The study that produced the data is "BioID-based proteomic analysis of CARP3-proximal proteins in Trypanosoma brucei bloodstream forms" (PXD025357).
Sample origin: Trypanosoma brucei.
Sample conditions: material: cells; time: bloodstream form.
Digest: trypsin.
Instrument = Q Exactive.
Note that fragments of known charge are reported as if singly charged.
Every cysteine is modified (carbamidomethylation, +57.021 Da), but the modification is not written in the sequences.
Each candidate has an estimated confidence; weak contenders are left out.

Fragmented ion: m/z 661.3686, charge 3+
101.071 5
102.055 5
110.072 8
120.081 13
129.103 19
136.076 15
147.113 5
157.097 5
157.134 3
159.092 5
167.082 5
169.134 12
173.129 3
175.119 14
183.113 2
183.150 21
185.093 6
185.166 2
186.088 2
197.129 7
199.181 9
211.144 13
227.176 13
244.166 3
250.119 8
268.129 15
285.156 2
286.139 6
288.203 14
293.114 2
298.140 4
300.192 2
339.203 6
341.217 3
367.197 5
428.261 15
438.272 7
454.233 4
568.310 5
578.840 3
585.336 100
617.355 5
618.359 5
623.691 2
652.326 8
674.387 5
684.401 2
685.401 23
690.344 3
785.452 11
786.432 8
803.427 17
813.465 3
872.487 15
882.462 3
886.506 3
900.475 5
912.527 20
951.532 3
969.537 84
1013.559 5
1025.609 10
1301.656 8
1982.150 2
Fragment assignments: 175.119 (y1+); 288.203 (y2+); 585.336 (y5+); 684.401 (y6+); 785.452 (y7+); 872.487 (y8+); 969.537 (y9+); 227.176 (b2+); 674.387 (b6+); 803.427 (b7+); 900.475 (b8+); 1013.559 (b9+); 568.310 (y5-NH3+); 951.532 (y9-H2O+); 199.181 (a2+); 129.103 (int. VG-CO); 157.097 (int. VG); 167.082 (int. PS-H2O); 169.134 (int. VP-CO); 183.150 (int. PI-CO); 185.093 (int. PS); 186.088 (int. GQ); 197.129 (int. VP); 211.144 (int. PI); 268.129 (int. PST-H2O); 285.156 (int. VGQ); 286.139 (int. PST); 293.114 (int. YE); 298.140 (int. PAE); 101.071 (imm Q); 102.055 (imm E); 136.076 (imm Y)
Best hit: ILVGQYEPIPSTVPAEIR
How sure: 0.99
Modifications: none; Molecular formula: C91H148N22O27; Mass error: -2.2 ppm; Protein's organism: Trypanosoma brucei; Measured neutral mass: 1981.084 Da; Order not fixed by the main ion series: V3-Y6, P14-E16